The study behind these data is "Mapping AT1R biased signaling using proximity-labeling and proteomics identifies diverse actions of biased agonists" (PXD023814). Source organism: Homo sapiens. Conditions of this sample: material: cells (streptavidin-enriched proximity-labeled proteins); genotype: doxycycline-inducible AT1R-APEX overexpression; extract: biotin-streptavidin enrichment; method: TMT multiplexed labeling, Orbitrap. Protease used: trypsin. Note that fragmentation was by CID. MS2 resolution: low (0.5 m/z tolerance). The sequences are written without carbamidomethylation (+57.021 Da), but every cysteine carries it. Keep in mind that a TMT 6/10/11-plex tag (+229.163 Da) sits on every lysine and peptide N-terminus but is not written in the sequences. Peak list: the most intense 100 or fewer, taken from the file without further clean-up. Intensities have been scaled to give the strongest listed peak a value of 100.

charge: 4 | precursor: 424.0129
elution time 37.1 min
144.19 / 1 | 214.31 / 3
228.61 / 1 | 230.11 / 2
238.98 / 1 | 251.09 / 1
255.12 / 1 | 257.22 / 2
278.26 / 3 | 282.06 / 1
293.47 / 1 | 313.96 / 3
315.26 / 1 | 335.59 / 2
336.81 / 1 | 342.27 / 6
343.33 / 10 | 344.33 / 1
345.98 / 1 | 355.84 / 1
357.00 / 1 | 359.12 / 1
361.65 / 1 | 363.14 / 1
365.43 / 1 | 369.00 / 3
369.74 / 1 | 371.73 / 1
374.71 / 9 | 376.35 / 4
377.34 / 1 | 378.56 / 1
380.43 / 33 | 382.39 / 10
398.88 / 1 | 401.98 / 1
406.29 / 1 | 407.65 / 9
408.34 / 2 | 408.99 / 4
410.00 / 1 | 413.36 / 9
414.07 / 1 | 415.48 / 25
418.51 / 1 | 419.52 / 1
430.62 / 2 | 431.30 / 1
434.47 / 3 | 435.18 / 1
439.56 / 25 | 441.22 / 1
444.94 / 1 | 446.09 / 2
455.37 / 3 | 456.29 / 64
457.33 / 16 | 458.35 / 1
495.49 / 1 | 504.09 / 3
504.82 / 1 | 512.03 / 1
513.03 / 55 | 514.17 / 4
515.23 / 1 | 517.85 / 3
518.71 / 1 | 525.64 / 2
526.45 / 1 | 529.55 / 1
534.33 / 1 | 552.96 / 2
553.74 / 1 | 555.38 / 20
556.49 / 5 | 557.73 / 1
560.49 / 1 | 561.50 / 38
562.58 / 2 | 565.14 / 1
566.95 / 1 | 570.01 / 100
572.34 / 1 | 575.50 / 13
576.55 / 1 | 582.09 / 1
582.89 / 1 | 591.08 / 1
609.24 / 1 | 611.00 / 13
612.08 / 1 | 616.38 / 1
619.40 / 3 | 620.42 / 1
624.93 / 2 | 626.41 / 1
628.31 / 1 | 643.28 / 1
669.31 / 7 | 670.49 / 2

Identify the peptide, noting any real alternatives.
LLVNFNHIHK - high

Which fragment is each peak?
376.35 [y1], 257.22 [y2++], 382.39 [y4++], 439.56 [y5++], 513.03 [y6++], 570.01 [y7++], 380.43 [y7+++], 619.40 [y8++], 413.36 [y8+++], 343.33 [b1], 456.29 [b2], 555.38 [b3], 669.31 [b4], 408.99 [b5++], 377.34 [y1 13C], 457.33 [b2 13C], 556.49 [b3 13C], 670.49 [b4 13C]

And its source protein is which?
Phosphatidylinositol 4-kinase alpha (PI4KA, P42356), residues 971 to 980.